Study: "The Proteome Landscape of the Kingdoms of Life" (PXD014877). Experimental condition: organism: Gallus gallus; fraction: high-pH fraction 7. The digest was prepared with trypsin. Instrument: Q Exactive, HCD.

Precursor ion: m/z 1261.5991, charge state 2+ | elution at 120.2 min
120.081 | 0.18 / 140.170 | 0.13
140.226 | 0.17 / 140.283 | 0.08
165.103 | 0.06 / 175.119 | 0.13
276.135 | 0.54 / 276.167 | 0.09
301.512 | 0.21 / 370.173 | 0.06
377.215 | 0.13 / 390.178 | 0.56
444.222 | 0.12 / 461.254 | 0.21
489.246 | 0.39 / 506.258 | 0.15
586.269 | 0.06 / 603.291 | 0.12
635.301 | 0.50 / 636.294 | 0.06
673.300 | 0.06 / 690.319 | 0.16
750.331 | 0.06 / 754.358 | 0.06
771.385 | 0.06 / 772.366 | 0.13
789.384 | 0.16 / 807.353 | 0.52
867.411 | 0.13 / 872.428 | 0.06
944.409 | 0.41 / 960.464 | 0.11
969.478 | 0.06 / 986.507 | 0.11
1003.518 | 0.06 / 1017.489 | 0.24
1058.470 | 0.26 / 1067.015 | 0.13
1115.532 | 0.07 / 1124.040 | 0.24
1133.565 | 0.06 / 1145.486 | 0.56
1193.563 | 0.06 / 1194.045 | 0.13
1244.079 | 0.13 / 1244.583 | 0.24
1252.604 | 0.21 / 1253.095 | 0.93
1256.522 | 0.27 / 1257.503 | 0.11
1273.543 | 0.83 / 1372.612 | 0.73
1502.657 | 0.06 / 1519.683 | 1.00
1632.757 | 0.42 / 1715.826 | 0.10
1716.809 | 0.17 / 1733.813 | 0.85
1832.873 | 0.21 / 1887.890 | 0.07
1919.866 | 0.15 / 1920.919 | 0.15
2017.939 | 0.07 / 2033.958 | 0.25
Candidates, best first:
- FQNVNSVTLFVQSNHGDEETTR, probability 99%
Modifications: none | Intensity explained: 81% | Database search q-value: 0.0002 | From protein: Thioredoxin-like protein 1 (TXNL1, A0A8V0Y035) | Taxon: Gallus gallus
Peak annotations:
120.081 | 0.18 (immonium F) / 140.170 | 0.13 (?)
140.226 | 0.17 (?) / 140.283 | 0.08 (?)
165.103 | 0.06 (?) / 175.119 | 0.13 (y1)
276.135 | 0.54 (b2) / 276.167 | 0.09 (y2)
301.512 | 0.21 (?) / 370.173 | 0.06 (?)
377.215 | 0.13 (y3) / 390.178 | 0.56 (b3)
444.222 | 0.12 (?) / 461.254 | 0.21 (a4)
489.246 | 0.39 (b4) / 506.258 | 0.15 (y4)
586.269 | 0.06 (b5-NH3) / 603.291 | 0.12 (b5)
635.301 | 0.50 (y5) / 636.294 | 0.06 (?)
673.300 | 0.06 (b6-NH3) / 690.319 | 0.16 (b6)
750.331 | 0.06 (y6) / 754.358 | 0.06 (?)
771.385 | 0.06 (b7-H2O) / 772.366 | 0.13 (b7-NH3)
789.384 | 0.16 (b7) / 807.353 | 0.52 (y7)
867.411 | 0.13 (y15++) / 872.428 | 0.06 (b8-H2O)
944.409 | 0.41 (y8) / 960.464 | 0.11 (y17++)
969.478 | 0.06 (?) / 986.507 | 0.11 (b9-NH3)
1003.518 | 0.06 (b9) / 1017.489 | 0.24 (y18++)
1058.470 | 0.26 (?) / 1067.015 | 0.13 (y19++)
1115.532 | 0.07 (y20-NH3++) / 1124.040 | 0.24 (?)
1133.565 | 0.06 (b10-NH3) / 1145.486 | 0.56 (y10)
1193.563 | 0.06 (?) / 1194.045 | 0.13 (?)
1244.079 | 0.13 (?) / 1244.583 | 0.24 (?)
1252.604 | 0.21 (parent-H2O++) / 1253.095 | 0.93 (parent-NH3++)
1256.522 | 0.27 (y11-NH3) / 1257.503 | 0.11 (?)
1273.543 | 0.83 (y11) / 1372.612 | 0.73 (y12)
1502.657 | 0.06 (y13-NH3) / 1519.683 | 1.00 (y13)
1632.757 | 0.42 (y14) / 1715.826 | 0.10 (?)
1716.809 | 0.17 (?) / 1733.813 | 0.85 (y15)
1832.873 | 0.21 (y16) / 1887.890 | 0.07 (b17)
1919.866 | 0.15 (?) / 1920.919 | 0.15 (?)
2017.939 | 0.07 (?) / 2033.958 | 0.25 (y18)